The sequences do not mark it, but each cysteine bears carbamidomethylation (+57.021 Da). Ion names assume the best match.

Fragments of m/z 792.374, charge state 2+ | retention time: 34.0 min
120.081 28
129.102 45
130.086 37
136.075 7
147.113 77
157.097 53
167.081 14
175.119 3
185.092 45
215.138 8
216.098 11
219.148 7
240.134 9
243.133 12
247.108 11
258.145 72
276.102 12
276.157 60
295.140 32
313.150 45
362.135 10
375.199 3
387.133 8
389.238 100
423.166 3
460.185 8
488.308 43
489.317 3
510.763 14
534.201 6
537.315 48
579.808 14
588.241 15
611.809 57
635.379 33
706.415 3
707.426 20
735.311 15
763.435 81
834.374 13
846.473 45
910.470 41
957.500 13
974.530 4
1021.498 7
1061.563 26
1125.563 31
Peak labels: 147.11 y1; 276.16 y2; 389.24 y3; 488.31 y4; 635.38 y5; 706.42 y6; 763.44 y7; 910.47 y8; 1125.56 y10; 611.81 y11^2; 362.14 b3; 129.10 y1-18; 130.09 y1-17; 258.15 y2-18; 846.47 y8-64; 974.53 y9-64; 1021.50 y9-17; 510.76 y9-18^2; 1061.56 y10-64; 579.81 y11-64^2; 247.11 a2; 157.10 SP-28 internal; 167.08 SP-18 internal; 185.09 SP internal; 215.14 LE-28 internal; 216.10 SQ internal; 243.13 LE internal; 276.10 QM(ox) internal; 295.14 PSQ-18 internal; 313.15 PSQ internal; 460.19 PSQM(ox) internal; 588.24 PSQM(ox)GA internal; 120.08 immonium F; 136.08 immonium Y
Top candidate: (pyro)-QYSPSQM(ox)GAFVLEK
Estimated confidence: 99%
Next best: none
Calculated monoisotopic mass: 1582.7337 Da | Explained intensity: 88% | Bond coverage: 10 of 13 | Neutral mass: 1582.733 Da

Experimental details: The biological source of the sample is Leishmania mexicana MHOM/GT/2001/U1103. The study defines the protein composition of the Leishmania mexicana promastigote flagellum. Promastigotes were deflagellated by calcium shock and mechanical shearing; isolated flagella and deflagellated cell bodies were each split into detergent-soluble and detergent-insoluble fractions, and the four fractions were compared by label-free spectral index quantitation (SINQ) to find proteins enriched in each. Sample details: run type: fraction series; time: promastigote stage; material: deflagellated cell bodies; extract: detergent-soluble (1% octylglucoside supernatant); fraction: gel slice 3. Digested with trypsin. Instrument | Q Exactive.